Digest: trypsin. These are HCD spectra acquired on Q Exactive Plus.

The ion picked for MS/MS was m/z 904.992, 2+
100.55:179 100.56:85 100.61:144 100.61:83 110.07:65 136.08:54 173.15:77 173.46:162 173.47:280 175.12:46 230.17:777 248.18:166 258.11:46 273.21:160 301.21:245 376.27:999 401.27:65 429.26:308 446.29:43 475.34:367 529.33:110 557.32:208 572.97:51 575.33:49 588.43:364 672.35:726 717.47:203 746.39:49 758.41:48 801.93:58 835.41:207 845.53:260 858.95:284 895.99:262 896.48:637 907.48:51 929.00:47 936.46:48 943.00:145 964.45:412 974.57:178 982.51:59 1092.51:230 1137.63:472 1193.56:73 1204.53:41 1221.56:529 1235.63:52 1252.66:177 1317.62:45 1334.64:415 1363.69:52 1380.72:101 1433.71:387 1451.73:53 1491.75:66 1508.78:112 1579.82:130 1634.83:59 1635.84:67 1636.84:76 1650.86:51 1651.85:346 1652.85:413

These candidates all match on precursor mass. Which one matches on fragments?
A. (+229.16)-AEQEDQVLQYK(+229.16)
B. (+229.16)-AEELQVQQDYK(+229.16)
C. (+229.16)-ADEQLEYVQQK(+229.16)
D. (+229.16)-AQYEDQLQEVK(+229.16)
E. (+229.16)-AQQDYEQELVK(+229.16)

Select E ((+229.16)-AQQDYEQELVK(+229.16)). b and y ions matched to peaks: 4 for A, 5 for B, 4 for C, 10 for D and 20 for E.

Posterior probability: 0.99
Assignments:
m/z 136.08: Y immonium
m/z 230.17: tag ion
m/z 258.11: int(EQ)
m/z 273.21: a1
m/z 301.21: b1
m/z 376.27: y1
m/z 401.27: a2
m/z 429.26: b2
m/z 475.34: y2
m/z 529.33: a3
m/z 557.32: b3
m/z 588.43: y3
m/z 672.35: b4
m/z 717.47: y4
m/z 835.41: b5
m/z 845.53: y5
m/z 895.99: precursor-H2O^2
m/z 896.48: precursor-NH3^2
m/z 936.46: a6
m/z 964.45: b6
m/z 974.57: y6
m/z 1092.51: b7
m/z 1137.63: y7
m/z 1193.56: a8
m/z 1204.53: b8-NH3
m/z 1221.56: b8
m/z 1235.63: y8-NH3
m/z 1252.66: y8
m/z 1317.62: b9-NH3
m/z 1334.64: b9
m/z 1363.69: y9-NH3
m/z 1380.72: y9
m/z 1433.71: b10
m/z 1491.75: y10-NH3
m/z 1508.78: y10